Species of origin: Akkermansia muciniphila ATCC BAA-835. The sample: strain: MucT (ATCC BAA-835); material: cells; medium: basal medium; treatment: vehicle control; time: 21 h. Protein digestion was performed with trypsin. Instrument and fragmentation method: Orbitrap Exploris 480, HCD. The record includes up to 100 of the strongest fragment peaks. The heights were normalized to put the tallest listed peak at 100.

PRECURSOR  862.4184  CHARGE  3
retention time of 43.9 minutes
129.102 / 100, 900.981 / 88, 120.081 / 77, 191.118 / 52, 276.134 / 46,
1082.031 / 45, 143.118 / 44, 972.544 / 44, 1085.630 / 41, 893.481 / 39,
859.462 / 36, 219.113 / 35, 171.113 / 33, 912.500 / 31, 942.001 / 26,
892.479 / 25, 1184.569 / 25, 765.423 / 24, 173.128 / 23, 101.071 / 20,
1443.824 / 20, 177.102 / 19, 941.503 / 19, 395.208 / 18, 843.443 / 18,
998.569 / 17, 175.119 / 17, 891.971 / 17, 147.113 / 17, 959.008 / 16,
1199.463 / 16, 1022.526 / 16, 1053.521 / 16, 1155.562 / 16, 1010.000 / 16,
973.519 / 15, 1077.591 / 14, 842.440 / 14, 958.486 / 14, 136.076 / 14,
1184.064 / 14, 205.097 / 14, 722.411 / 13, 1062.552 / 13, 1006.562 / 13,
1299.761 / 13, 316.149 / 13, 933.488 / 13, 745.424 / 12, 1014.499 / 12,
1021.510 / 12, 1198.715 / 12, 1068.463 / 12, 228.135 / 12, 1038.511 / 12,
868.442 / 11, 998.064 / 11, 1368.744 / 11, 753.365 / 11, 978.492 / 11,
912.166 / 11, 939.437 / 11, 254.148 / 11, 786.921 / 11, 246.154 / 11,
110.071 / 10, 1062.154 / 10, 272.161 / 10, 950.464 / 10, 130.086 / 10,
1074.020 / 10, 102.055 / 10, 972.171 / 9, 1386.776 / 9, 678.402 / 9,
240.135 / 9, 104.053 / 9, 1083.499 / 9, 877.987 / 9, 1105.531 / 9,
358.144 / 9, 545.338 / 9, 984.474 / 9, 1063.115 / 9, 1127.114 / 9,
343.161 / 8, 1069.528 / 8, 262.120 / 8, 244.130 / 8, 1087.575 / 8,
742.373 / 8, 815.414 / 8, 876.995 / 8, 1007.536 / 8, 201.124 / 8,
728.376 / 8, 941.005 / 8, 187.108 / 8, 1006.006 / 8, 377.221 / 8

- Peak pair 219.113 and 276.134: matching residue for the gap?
  The two peaks differ by 57.021; this matches glycine (G), residue mass 57.021.

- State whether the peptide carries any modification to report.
  None to report.

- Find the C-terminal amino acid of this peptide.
  It is arginine (R).

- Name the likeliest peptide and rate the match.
  AFGFGSCDPMEGSTIIINAEKLER (0.99)

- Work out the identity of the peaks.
  900.981 (y16²⁺); 120.081 (immonium F); 191.118 (a2); 276.134 (b3); 1082.031 (y20²⁺); 972.544 (y8); 1085.630 (y9); 859.462 (y7); 219.113 (b2); 892.479 (y16-NH3²⁺); 1184.569 (y22²⁺+i); 1443.824 (y13); 177.102 (int FG-CO); 843.443 (y15-H2O²⁺); 175.119 (y1); 891.971 (y16-H2O²⁺); 1199.463 (b12); 1053.521 (y19²⁺); 1155.562 (y21²⁺); 1010.000 (y18²⁺); 842.440 (y7-NH3); 958.486 (y17²⁺); 1184.064 (y22²⁺); 205.097 (int FG); 722.411 (y13²⁺); 1299.761 (y11); 745.424 (y6); 1198.715 (y10); 228.135 (int IN); 786.921 (y14²⁺); 102.055 (immonium E); 1386.776 (y12); 104.053 (immonium M); 358.144 (int PME); 545.338 (y4); 262.120 (int GFG)